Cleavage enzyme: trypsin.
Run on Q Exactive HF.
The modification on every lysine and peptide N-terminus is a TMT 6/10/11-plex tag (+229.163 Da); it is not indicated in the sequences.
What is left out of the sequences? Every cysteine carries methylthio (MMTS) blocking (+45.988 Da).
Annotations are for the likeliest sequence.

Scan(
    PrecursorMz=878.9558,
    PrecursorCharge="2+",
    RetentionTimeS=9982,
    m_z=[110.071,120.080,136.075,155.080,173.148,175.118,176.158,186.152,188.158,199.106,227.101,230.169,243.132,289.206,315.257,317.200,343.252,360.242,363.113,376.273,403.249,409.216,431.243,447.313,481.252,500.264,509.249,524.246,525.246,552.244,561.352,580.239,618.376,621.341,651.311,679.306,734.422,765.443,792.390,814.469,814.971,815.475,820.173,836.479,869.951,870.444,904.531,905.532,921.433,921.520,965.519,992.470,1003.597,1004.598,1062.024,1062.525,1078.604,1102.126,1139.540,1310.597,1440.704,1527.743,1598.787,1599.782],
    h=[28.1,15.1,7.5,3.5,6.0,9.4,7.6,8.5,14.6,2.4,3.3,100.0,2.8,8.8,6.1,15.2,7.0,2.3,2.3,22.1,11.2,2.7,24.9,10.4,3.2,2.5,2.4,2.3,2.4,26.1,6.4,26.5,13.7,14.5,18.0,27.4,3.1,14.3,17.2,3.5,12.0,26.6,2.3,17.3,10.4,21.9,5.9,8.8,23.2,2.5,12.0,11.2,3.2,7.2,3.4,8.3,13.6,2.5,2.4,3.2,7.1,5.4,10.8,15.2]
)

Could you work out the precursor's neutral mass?
1755.897 Da, found by subtracting 1.00728 from the m/z and multiplying the difference by 2.

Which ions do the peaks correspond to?
y1 376.27, y2 447.31, y3 561.35, y4 618.38, y5 765.44, y6 836.48, y7 965.52, y8 1078.60, y11 1440.70, b1 317.20, b2 431.24, b3 580.24, b4 679.31, b5 792.39, b6 921.43, b7 992.47, b8 1139.54, b10 1310.60, a1 289.21, a2 403.25, a3 552.24, a4 651.31, precursor-H2O^2 869.95, precursor-NH3^2 870.44, int LE 243.13, int NCV 363.11, imm. F 120.08, intact tag 230.17

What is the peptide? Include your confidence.
SNCVLEAFGNAK, probability 0.99
Probable co-eluting peptide: LYDILGVPPGASENELKK/3 at m/z 877.51, with b3 621.34, b4 734.42, b6 904.53, b7 1003.60